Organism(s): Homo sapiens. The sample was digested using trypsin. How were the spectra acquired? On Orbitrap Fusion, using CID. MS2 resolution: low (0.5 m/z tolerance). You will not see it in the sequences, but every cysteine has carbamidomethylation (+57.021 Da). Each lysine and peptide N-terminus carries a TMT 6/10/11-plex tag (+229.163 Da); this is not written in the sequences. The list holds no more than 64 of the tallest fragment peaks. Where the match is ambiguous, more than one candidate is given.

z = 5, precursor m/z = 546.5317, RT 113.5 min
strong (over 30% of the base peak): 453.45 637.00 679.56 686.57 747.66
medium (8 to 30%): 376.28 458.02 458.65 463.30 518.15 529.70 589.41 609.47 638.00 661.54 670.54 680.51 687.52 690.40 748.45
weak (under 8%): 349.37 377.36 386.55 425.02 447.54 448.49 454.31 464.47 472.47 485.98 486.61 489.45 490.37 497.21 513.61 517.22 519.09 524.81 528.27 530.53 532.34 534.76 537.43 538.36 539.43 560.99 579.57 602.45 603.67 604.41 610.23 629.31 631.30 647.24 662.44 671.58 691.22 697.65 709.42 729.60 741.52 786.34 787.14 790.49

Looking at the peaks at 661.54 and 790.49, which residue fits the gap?
The residue matching the gap of 128.95 is glutamate (E), residue mass 129.04.

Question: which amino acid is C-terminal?
It is lysine (K).

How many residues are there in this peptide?
Its length is 17 residues.

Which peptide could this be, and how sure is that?
AKGEVDVDVPKLEGDLK
Match probability: 0.99
Also possible: none found

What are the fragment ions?
mz,ion
376.28,y1
377.36,y1 13C
453.45,y8(3+)
489.45,y2
490.37,y2 13C
529.70,b6(2+)
604.41,y3
609.47,b11(3+)
637.00,b8(2+)
661.54,y4
662.44,y4 13C
670.54,y8-H2O(2+)
679.56,y8(2+)
686.57,b9(2+)
690.40,b13(3+)
747.66,b15(3+)
790.49,y5